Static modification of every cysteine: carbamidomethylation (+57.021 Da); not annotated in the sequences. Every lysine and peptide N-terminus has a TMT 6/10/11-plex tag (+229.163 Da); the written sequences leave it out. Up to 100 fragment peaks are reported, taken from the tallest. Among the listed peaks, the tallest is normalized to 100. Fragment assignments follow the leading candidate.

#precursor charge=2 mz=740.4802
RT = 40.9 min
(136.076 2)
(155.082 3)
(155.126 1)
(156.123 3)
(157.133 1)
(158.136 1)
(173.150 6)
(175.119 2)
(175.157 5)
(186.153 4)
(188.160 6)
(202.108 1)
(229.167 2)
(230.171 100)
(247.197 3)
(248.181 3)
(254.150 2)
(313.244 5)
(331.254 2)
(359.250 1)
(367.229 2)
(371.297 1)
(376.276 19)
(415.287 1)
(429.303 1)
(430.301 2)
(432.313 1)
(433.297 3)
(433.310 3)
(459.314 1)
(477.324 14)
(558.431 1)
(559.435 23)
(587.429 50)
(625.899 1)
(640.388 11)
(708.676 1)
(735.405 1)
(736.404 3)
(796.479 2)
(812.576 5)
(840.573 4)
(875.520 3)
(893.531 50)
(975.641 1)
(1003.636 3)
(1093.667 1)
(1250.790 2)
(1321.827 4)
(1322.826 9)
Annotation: 136.076 (imm. Y) | 155.082 (int(PG)) | 230.171 (intact tag) | 254.150 (int(PGV)) | 359.250 (y1-NH3+) | 376.276 (y1+) | 459.314 (y2-H2O+) | 477.324 (y2+) | 559.435 (a1+) | 587.429 (b1+) | 640.388 (y3+) | 796.479 (y5+) | 812.576 (a4+) | 840.573 (b4+) | 875.520 (y6-H2O+) | 893.531 (y6+) | 975.641 (a5+) | 1003.636 (b5+)
Best match: KPGVYTK (confident, 98%)
Modifications: only the fixed ones | Elemental formula: C61[13C]12H121N12[15N]3O16 | Calculated mass: 1478.9429 Da | Mass error: +2.0 ppm | Intensity explained: 78% | Backbone bonds with an ion: 5 of 6 | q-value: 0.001 | Measured neutral mass: 1478.946 Da | Residues whose order the peaks leave open: G3-V4

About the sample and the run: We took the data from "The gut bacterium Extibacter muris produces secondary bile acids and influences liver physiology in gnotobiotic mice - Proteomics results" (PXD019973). Taxonomy: Mus musculus. Cleavage enzyme: trypsin. The data come from Q Exactive HF.